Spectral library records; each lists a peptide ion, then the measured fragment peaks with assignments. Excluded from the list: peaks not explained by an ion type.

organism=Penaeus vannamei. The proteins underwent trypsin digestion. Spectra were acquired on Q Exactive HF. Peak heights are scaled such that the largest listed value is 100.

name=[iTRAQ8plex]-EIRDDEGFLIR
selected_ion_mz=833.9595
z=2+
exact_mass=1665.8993
# Peak m/z	Relative	assignment
175.119	100	y1
271.176	11	y2-NH3
288.201	12	y2
434.250	48	b1
547.334	24	b2
605.381	15	y5
617.334	20	y10^2+
633.810	13	b8^2+
690.352	12	b9^2+
734.408	28	y6
818.465	10	b4
824.950	14	p-H2O^2+
825.445	33	p-NH3^2+
849.449	12	y7
933.491	22	b5
How sure: 0.99

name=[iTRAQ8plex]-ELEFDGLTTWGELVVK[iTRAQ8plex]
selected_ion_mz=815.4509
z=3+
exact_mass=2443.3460
# Peak m/z	Relative	assignment
102.055	10	immonium E
159.092	100	immonium W
243.134	8	LE internal
260.137	9	TW-CO internal
288.133	10	TW internal
300.155	9	GEL internal
305.209	22	intact tag
373.151	14	WGE internal
434.253	22	b1
451.314	95	y1
547.337	12	b2
550.383	92	y2
649.454	41	y3
676.379	22	b3
762.544	16	y4
823.447	10	b4
938.472	22	b5
948.602	22	y6
995.497	36	b6
1108.580	28	b7
1191.618	14	b8-H2O
1209.623	11	b8
1292.664	21	b9-H2O
How sure: 0.99